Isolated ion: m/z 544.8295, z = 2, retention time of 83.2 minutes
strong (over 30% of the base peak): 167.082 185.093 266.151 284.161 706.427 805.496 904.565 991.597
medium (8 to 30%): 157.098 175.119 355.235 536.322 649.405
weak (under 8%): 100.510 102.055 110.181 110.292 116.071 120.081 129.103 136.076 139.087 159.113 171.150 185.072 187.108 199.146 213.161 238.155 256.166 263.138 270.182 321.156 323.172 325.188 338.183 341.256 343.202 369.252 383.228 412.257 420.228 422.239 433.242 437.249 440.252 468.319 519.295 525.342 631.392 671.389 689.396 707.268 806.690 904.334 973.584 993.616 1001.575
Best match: PSVVGIVVYR
Reliability: confident
Elemental formula: C51H85N13O13
Calculated mass: 1087.6390 Da
Precursor error: +5.0 ppm
Matched intensity: 93%
Bonds covered: 9 of 9
Observed mass: 1087.644 Da
Specificity: one end was not made by the enzyme
Order taken from the database: none
Labelled peaks:
| m/z | ion |
|---|---|
| 175.119 | y1 |
| 338.183 | y2 |
| 437.249 | y3 |
| 536.322 | y4 |
| 649.405 | y5 |
| 706.427 | y6 |
| 805.496 | y7 |
| 904.565 | y8 |
| 991.597 | y9 |
| 185.093 | b2 |
| 284.161 | b3 |
| 383.228 | b4 |
| 440.252 | b5 |
| 321.156 | y2-NH3 |
| 420.228 | y3-NH3 |
| 519.295 | y4-NH3 |
| 689.396 | y6-NH3 |
| 973.584 | y9-H2O |
| 167.082 | b2-H2O |
| 266.151 | b3-H2O |
| 422.239 | b5-H2O |
| 157.098 | a2 |
| 256.166 | a3 |
| 355.235 | a4 |
| 412.257 | a5 |
| 159.113 | SV-CO internal |
| 171.150 | VV-CO internal |
| 187.108 | SV internal |
| 199.146 | VV internal |
| 213.161 | IV internal |
| 263.138 | VY internal |
| 270.182 | VGI internal |
| 369.252 | VVGI internal |
| 136.076 | imm. Y |

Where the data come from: Species of origin: Saccharomyces cerevisiae. Sample details: material: mitochondria; genotype: wild type; method: Orbitrap Exploris 480, DDA positive mode. Digestion enzyme: trypsin. The method of fragmentation was HCD.